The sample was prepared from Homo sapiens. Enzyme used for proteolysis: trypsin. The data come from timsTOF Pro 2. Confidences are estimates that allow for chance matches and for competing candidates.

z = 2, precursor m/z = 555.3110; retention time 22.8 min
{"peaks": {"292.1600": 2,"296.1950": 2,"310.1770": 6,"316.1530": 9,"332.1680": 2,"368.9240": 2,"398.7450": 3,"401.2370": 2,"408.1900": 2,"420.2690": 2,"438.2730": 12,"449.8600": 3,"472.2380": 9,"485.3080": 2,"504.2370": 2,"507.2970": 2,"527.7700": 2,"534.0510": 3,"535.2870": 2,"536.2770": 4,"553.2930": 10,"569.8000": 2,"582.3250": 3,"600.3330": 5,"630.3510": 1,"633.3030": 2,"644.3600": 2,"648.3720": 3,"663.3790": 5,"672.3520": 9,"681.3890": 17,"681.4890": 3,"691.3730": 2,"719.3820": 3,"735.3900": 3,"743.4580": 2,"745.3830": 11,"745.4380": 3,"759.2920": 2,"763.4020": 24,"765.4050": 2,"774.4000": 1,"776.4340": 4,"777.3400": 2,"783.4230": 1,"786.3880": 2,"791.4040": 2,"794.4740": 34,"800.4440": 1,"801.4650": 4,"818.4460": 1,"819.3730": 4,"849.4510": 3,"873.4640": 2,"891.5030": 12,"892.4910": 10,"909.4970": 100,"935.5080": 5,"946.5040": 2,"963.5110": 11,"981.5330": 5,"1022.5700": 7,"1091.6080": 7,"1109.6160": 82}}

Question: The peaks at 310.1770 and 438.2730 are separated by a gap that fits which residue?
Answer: A difference of 128.0960 is observed; it matches lysine (K), residue mass 128.0950.

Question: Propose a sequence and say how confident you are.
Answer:
- SIDLKDKYK - confident, 99%

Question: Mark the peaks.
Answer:
310.1770 → y2
316.1530 → b3
438.2730 → y3
472.2380 → internal DLKD
485.3080 → internal LKDK
535.2870 → y4-18
536.2770 → y4-17
553.2930 → y4
644.3600 → a6
663.3790 → y5-18
672.3520 → b6
681.3890 → y5
783.4230 → b7-17
794.4740 → y6
800.4440 → b7
891.5030 → y7-18
909.4970 → y7
935.5080 → a8
963.5110 → b8
1022.5700 → y8
1109.6160 → parent

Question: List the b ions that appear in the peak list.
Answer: b3, b6, b7 and b8.

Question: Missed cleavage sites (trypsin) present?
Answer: The count is 2, after K5 and K7.

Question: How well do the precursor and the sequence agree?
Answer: m/z (calc) = 555.3137; error = -4.8 ppm.